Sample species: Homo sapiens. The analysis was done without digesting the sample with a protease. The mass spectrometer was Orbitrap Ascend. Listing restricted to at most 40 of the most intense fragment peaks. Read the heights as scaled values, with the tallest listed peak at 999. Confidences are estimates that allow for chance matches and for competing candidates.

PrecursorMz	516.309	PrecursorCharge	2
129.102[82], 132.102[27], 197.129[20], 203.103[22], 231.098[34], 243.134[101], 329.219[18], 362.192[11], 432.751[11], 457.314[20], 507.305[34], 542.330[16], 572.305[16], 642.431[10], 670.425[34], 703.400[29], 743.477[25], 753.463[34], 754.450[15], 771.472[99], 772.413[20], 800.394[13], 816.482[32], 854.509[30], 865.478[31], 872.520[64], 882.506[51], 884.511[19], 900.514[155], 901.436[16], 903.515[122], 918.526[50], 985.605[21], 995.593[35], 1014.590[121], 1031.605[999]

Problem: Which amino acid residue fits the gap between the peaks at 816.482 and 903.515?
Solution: The gap amounts to 87.033; the matching residue is serine (S) at residue mass 87.032.

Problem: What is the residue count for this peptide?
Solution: Peptide length = 9 residues.

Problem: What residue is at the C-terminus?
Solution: Residue: leucine or isoleucine (L/I).

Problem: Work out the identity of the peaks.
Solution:
y1: 132.102
y3: 362.192
y6: 703.400
y7: 816.482
y8: 903.515
b3: 329.219
b4: 457.314
b6: 670.425
b7: 771.472
b8: 900.514
y2-H2O: 243.134
b7-H2O: 753.463
b7-NH3: 754.450
b8-H2O: 882.506
a6: 642.431
a7: 743.477
a8: 872.520
parent-H2O++: 507.305
parent: 1031.605

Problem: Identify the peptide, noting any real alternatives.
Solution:
1) KSIKNVTEL	almost certain

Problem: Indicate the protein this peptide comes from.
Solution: Replication termination factor 2 (RTF2, Q9BY42), residues 83 to 91.

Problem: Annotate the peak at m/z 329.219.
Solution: Ion b3 is the peak at m/z 329.219: the first 3 residues (KSI), charge 1+.

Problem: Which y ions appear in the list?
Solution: y1, y3, y6, y7 and y8.